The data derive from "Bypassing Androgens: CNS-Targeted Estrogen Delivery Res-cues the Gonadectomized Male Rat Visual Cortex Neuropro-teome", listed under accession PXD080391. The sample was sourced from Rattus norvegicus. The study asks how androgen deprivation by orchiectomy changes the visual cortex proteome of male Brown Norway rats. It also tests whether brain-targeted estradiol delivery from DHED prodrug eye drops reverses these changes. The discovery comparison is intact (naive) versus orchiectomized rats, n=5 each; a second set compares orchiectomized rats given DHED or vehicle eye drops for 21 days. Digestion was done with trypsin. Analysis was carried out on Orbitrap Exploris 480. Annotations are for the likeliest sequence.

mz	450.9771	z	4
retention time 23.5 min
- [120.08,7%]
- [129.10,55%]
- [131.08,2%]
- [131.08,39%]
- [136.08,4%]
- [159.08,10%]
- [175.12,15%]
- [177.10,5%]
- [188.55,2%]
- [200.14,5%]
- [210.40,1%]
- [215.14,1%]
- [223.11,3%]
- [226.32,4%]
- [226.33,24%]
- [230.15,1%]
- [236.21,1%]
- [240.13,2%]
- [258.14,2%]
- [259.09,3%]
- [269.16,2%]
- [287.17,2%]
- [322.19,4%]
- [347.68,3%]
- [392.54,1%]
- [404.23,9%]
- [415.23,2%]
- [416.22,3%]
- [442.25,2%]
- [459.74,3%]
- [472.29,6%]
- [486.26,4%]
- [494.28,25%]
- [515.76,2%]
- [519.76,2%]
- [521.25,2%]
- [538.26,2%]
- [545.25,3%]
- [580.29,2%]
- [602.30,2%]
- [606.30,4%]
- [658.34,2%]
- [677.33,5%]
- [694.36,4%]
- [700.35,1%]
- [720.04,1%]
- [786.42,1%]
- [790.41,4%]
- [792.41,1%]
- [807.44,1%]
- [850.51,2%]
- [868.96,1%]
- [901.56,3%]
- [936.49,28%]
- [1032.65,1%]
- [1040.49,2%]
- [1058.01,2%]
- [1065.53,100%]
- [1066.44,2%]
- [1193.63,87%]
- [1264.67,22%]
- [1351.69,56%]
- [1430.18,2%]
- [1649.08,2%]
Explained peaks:
131.08,y2++ +NK
790.41,y7
1040.49,y9 +SY
230.15,b2 +KT
287.17,b3 +G
415.23,b4 +Q
486.26,b5 +A
129.10,y1-H2O
269.16,b3-H2O
120.08,Imm-F
136.08,Imm-Y
Peptide call: KTGQAAGFSYTDANKNK
Chance of being right: 90%
Theoretical neutral mass: 1799.8802 Da
Observed mass: 1799.879 Da
Order taken from the database: K1-T2, A6-F8, S9-Y10, T11-K15, N16-K17
Likely also present: SAKEEIAEYRR/3 at m/z 451.24, with b2 159.08, y1 175.12, y3 494.28, b5 545.25, b6 658.34, y5 694.36, y6 807.44, y7 936.49, y8 1065.53, y9 1193.63, y10 1264.67